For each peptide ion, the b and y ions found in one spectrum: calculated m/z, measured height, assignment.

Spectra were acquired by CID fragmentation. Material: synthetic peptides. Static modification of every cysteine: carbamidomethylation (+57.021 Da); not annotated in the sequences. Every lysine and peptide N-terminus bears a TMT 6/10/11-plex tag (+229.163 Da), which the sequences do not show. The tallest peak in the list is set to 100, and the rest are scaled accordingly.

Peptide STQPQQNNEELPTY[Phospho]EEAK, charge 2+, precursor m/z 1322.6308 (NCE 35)
376.276	4 <y1>,
418.250	5 <b2>,
447.313	14 <y2>,
546.308	38 <b3>,
576.355	10 <y3>,
643.361	2 <b4>,
705.398	7 <y4>,
771.420	11 <b5>,
899.478	12 <b6>,
937.425	2 <y13^2>,
948.428	6 <y5>,
1001.454	3 <y14^2>,
1013.521	17 <b7>,
1049.475	20 <y6>,
1114.010	1 <y16^2>,
1127.564	15 <b8>,
1146.528	100 <y7>,
1164.533	4 <y17^2>,
1256.607	57 <b9>,
1259.612	57 <y8>,
1385.649	39 <b10>,
1388.655	7 <y9>,
1498.734	53 <b11>,
1517.697	2 <y10>,
1631.740	7 <y11>,
1696.834	1 <b13>,
1745.783	6 <y12>,
1939.864	1 <b14>

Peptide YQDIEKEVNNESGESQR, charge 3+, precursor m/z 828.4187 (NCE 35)
390.210	20 <y3>,
393.234	11 <b1>,
519.252	1 <y4>,
521.292	10 <b2>,
576.274	7 <y5>,
618.355	18 <b6^2>,
636.319	100 <b3>,
663.306	34 <y6>,
682.877	44 <b7^2>,
732.411	21 <b8^2>,
749.403	8 <b4>,
789.432	31 <b9^2>,
792.348	9 <y7>,
803.405	23 <y12^2>,
846.454	22 <b10^2>,
867.926	10 <y13^2>,
878.446	20 <b5>,
906.391	13 <y8>,
910.975	27 <b11^2>,
924.468	68 <y14^2>,
954.491	10 <b12^2>,
981.982	14 <y15^2>,
983.002	7 <b13^2>,
1020.434	21 <y9>,
1046.011	18 <y16^2>,
1047.523	58 <b14^2>,
1091.039	5 <b15^2>,
1119.503	25 <y10>,
1155.068	30 <b16^2>,
1235.704	1 <b6>,
1248.545	5 <y11>,
1364.746	1 <b7>,
1463.815	1 <b8>,
1691.901	3 <b10>

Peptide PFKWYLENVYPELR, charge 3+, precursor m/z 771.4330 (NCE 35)
288.203	37 <y2>,
416.278	19 <b3^2>,
417.246	1 <y3>,
445.740	1 <y7^2>,
474.291	4 <b2>,
509.318	19 <b4^2>,
510.261	13 <y8^2>,
514.298	16 <y4>,
566.803	1 <y9^2>,
590.850	73 <b5^2>,
647.392	47 <b6^2>,
648.335	11 <y10^2>,
677.362	28 <y5>,
711.913	76 <b7^2>,
741.375	12 <y11^2>,
776.430	5 <y6>,
818.469	100 <b9^2>,
831.549	8 <b3>,
890.473	29 <y7>,
900.000	83 <b10^2>,
920.004	8 <y12^2>,
948.527	3 <b11^2>,
993.538	7 <y13^2>,
1013.048	82 <b12^2>,
1017.629	3 <b4>,
1019.516	23 <y8>,
1069.590	16 <b13^2>,
1132.600	19 <y9>,
1180.692	3 <b5>,
1293.776	3 <b6>,
1295.663	8 <y10>,
1422.819	1 <b7>,
1481.742	6 <y11>,
1635.930	2 <b9>,
1798.993	1 <b10>

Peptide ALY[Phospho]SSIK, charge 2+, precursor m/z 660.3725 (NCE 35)
301.207	58 <b1>,
332.216	1 <y4^2>,
376.276	100 <y1>,
414.291	39 <b2>,
489.360	25 <y2>,
510.272	6 <y6^2>,
576.392	18 <y3>,
663.424	3 <y4>,
744.353	10 <b4>,
831.385	10 <b5>,
906.453	43 <y5>,
944.469	26 <b6>,
1019.538	70 <y6>

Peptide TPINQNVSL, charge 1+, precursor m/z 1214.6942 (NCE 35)
428.271	2 <b2>,
541.355	10 <b3>,
560.304	1 <y5>,
655.398	14 <b4>,
674.347	1 <y6>,
783.456	22 <b5>,
884.484	36 <y8>,
897.499	54 <b6>,
996.568	100 <b7>,
1083.600	59 <b8>

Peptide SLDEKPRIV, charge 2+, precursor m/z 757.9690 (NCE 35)
317.202	8 <b1>,
421.295	8 <y5^2>,
430.286	7 <b2>,
484.324	17 <y4>,
485.816	44 <y6^2>,
516.310	4 <b5^2>,
543.329	4 <y7^2>,
545.313	100 <b3>,
599.871	3 <y8^2>,
642.887	27 <b7^2>,
674.356	25 <b4>,
699.429	24 <b8^2>,
841.582	36 <y5>,
970.625	96 <y6>,
1031.614	13 <b5>,
1085.652	9 <y7>,
1198.736	7 <y8>

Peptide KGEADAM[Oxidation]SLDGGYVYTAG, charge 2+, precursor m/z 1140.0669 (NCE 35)
411.187	1 <y4>,
587.428	8 <b1>,
644.450	2 <b2>,
673.319	1 <y6>,
689.376	5 <b9^2>,
730.341	1 <y7>,
746.890	61 <b10^2>,
773.492	9 <b3>,
775.400	4 <b11^2>,
787.362	4 <y8>,
803.911	22 <b12^2>,
844.529	9 <b4>,
885.443	59 <b13^2>,
902.389	32 <y9>,
934.977	100 <b14^2>,
959.556	50 <b5>,
1015.473	3 <y10>,
1016.509	73 <b15^2>,
1030.593	10 <b6>,
1067.032	40 <b16^2>,
1102.505	23 <y11>,
1177.629	5 <b7>,
1264.661	3 <b8>,
1320.578	5 <y13>,
1377.745	8 <b9>,
1492.772	28 <b10>,
1549.793	3 <b11>,
1606.815	2 <b12>,
1692.706	1 <y17>,
1769.878	4 <b13>,
1868.946	3 <b14>

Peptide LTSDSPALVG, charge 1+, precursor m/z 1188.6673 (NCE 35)
343.254	1 <b1>,
444.302	3 <b2>,
531.334	3 <b3>,
646.361	58 <b4>,
733.393	27 <b5>,
830.446	5 <b6>,
901.483	26 <b7>,
1014.567	65 <b8>,
1113.635	100 <b9>

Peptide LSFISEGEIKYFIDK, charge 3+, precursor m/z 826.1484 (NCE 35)
343.254	16 <b1>,
376.276	77 <y1>,
430.286	13 <b2>,
491.303	17 <y2>,
577.355	20 <b3>,
604.387	18 <y3>,
636.392	18 <y6^2>,
690.439	53 <b4>,
692.934	30 <y7^2>,
751.455	28 <y4>,
757.455	5 <y8^2>,
777.471	14 <b5>,
781.963	52 <b10^2>,
785.966	36 <y9^2>,
850.487	7 <y10^2>,
863.495	26 <b11^2>,
894.003	39 <y11^2>,
906.513	20 <b6>,
914.518	34 <y5>,
937.029	27 <b12^2>,
950.545	23 <y12^2>,
963.535	7 <b7>,
993.571	17 <b13^2>,
1024.079	14 <y13^2>,
1051.085	100 <b14^2>,
1067.595	76 <y14^2>,
1092.578	28 <b8>,
1205.661	10 <b9>,
1271.776	7 <y6>,
1384.860	2 <y7>,
1562.919	1 <b10>,
1570.925	3 <y9>,
1786.999	1 <y11>,
1873.051	1 <b12>

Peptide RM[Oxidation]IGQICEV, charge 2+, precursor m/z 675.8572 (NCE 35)
247.129	2 <y2>,
386.271	12 <b1>,
407.159	24 <y3>,
416.239	10 <b5^2>,
472.781	12 <b6^2>,
520.244	7 <y4>,
533.307	3 <b2>,
552.796	38 <b7^2>,
617.318	100 <b8^2>,
646.391	17 <b3>,
648.302	5 <y5>,
703.412	3 <b4>,
705.324	3 <y6>,
818.408	3 <y7>,
831.471	14 <b5>,
944.555	21 <b6>,
965.443	3 <y8>,
1104.586	3 <b7>

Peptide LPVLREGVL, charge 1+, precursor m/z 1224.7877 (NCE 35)
343.254	8 <b1>,
440.307	7 <b2>,
539.375	43 <b3>,
573.336	13 <y5>,
652.460	48 <b4>,
686.420	14 <y6>,
785.488	4 <y7>,
808.561	58 <b5>,
882.541	68 <y8>,
937.603	52 <b6>,
994.625	30 <b7>,
1093.693	100 <b8>

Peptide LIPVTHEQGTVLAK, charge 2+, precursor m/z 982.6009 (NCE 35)
343.254	31 <b1>,
376.276	11 <y1>,
447.313	14 <y2>,
456.338	61 <b2>,
553.391	3 <b3>,
560.397	17 <y3>,
574.337	2 <b8^2>,
602.848	1 <b9^2>,
606.351	4 <y9^2>,
652.460	15 <b4>,
653.372	4 <b10^2>,
656.875	5 <y10^2>,
659.465	8 <y4>,
702.906	2 <b11^2>,
753.507	13 <b5>,
754.935	38 <y12^2>,
759.448	3 <b12^2>,
760.513	5 <y5>,
794.967	2 <b13^2>,
811.477	18 <y13^2>,
817.534	18 <y6>,
890.566	7 <b6>,
945.593	20 <y7>,
1019.609	11 <b7>,
1074.636	18 <y8>,
1147.667	8 <b8>,
1204.689	2 <b9>,
1211.695	20 <y9>,
1305.736	2 <b10>,
1312.742	21 <y10>,
1404.805	6 <b11>,
1411.811	3 <y11>,
1508.863	100 <y12>,
1517.889	8 <b12>,
1588.926	6 <b13>,
1621.948	7 <y13>

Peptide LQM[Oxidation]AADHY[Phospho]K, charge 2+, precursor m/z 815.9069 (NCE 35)
343.254	11 <b1>,
376.276	9 <y1>,
471.313	15 <b2>,
618.348	6 <b3>,
619.305	15 <y2>,
628.273	1 <b8^2>,
689.385	10 <b4>,
756.364	100 <y3>,
760.422	10 <b5>,
871.391	11 <y4>,
875.449	73 <b6>,
942.428	9 <y5>,
1012.508	7 <b7>,
1013.465	13 <y6>,
1160.501	5 <y7>,
1255.538	3 <b8>